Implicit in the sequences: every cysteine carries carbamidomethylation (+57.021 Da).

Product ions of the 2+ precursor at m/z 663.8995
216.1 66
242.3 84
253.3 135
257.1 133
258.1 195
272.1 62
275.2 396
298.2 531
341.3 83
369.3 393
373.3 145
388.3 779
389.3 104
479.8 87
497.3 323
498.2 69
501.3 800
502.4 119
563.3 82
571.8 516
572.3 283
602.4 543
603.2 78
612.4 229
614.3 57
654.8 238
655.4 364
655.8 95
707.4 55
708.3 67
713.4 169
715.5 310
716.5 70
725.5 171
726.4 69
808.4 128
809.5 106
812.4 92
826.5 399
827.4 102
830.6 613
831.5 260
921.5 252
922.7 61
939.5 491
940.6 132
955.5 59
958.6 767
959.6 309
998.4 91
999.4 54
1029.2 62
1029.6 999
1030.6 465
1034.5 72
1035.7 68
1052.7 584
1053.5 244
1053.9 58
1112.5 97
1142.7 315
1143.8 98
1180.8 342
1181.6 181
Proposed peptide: ALIAQDLTLIQK
Confidence: almost certain, 99%
Other contenders: -
Monoisotopic mass: 1325.7919 Da
Precursor mass error: -5.6 ppm
Intensity explained: 87%
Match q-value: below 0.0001
Taxon: Prymnesium parvum
Measured neutral mass: 1325.784 Da
Annotation: 257.1 -> y2-H2O | 258.1 -> y2-NH3 | 275.2 -> y2 | 298.2 -> b3 | 341.3 -> a4 | 369.3 -> b4 | 388.3 -> y3 | 389.3 -> y3 iso1 | 479.8 -> y8++ | 497.3 -> b5 | 498.2 -> b5 iso1 | 501.3 -> y4 | 502.4 -> y4 iso1 | 571.8 -> y10++ | 602.4 -> y5 | 603.2 -> y5 iso1 | 612.4 -> b6 | 655.4 -> precursor-H2O++ | 707.4 -> b7-H2O | 708.3 -> b7-NH3 | 715.5 -> y6 | 716.5 -> y6 iso1 | 725.5 -> b7 | 726.4 -> b7 iso1 | 808.4 -> b8-H2O | 812.4 -> y7-H2O | 826.5 -> b8 | 827.4 -> b8 iso1 | 830.6 -> y7 | 831.5 -> y7 iso1 | 921.5 -> b9-H2O | 922.7 -> b9-H2O iso1 | 939.5 -> b9 | 940.6 -> b9 iso1 | 958.6 -> y8 | 959.6 -> y8 iso1 | 1029.6 -> y9 | 1030.6 -> y9 iso1 | 1034.5 -> b10-H2O | 1052.7 -> b10 | 1053.5 -> b10 iso1 | 1142.7 -> y10 | 1143.8 -> y10 iso1 | 1180.8 -> b11 | 1181.6 -> b11 iso1

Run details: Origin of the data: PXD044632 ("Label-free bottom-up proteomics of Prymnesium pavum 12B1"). Sample organism: Prymnesium parvum. Experimental condition: strain: 12B1; material: lyophilized cell pellet; extract: tryptic peptides (urea/SDS lysate). The enzyme used for digestion was trypsin. Spectra were acquired by CID fragmentation; the instrument was Orbitrap Fusion. Fragment m/z values are accurate only to about 0.5.